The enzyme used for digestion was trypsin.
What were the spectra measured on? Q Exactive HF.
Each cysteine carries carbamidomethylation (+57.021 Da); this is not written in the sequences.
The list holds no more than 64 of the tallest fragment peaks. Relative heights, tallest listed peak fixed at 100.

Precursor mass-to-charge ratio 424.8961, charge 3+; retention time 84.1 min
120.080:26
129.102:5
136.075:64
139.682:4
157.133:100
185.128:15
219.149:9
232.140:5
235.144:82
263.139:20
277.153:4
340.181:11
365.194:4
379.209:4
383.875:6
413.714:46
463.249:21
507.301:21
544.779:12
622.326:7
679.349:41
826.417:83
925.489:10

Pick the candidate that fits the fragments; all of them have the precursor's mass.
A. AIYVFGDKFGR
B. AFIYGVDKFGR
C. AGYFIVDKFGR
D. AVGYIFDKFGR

Final answer: A, AIYVFGDKFGR.

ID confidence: high, 99%
Peak identities: 120.080 immonium F, 136.075 immonium Y, 157.133 a(2), 185.128 b(2), 232.140 y(2), 235.144 int YV-CO, 263.139 int YV, 277.153 int IY, 340.181 y(6)(2+), 379.209 y(3), 413.714 y(7)(2+), 463.249 y(8)(2+), 507.301 y(4), 544.779 y(9)(2+), 622.326 y(5), 679.349 y(6), 826.417 y(7), 925.489 y(8)